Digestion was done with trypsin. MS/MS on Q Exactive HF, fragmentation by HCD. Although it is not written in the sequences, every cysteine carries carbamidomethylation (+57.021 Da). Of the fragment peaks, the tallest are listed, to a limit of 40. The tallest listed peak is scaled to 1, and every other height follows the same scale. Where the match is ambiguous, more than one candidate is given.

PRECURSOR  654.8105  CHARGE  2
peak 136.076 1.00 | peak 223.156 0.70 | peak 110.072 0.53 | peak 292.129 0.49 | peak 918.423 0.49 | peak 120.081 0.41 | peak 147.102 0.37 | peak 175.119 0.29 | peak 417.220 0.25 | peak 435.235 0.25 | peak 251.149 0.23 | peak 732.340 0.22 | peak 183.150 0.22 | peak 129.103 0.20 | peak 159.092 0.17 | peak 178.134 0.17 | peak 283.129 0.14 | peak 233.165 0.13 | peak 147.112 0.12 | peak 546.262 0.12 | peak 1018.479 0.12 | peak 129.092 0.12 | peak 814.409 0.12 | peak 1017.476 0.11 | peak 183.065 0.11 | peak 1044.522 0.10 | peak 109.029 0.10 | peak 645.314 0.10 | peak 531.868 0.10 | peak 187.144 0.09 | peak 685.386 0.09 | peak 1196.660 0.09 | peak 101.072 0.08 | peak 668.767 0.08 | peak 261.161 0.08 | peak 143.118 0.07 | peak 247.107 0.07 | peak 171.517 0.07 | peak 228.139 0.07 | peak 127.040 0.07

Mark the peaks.
a2 at 101.072, immonium Y at 136.076, immonium W at 159.092, y1 at 175.119, b3 at 292.129, y4 at 417.220, y5 at 546.262, y6 at 732.340, y7 at 918.423, y8 at 1017.476, y8 isotope at 1018.479

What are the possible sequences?
GAYVWWEGANR
Chance of being right: 99%

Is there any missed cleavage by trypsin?
The peptide contains none.

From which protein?
Uncharacterized protein (CHLRE_01g029350v5, A0A2K3E6N2), residues 269 to 279.

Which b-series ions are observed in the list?
b3.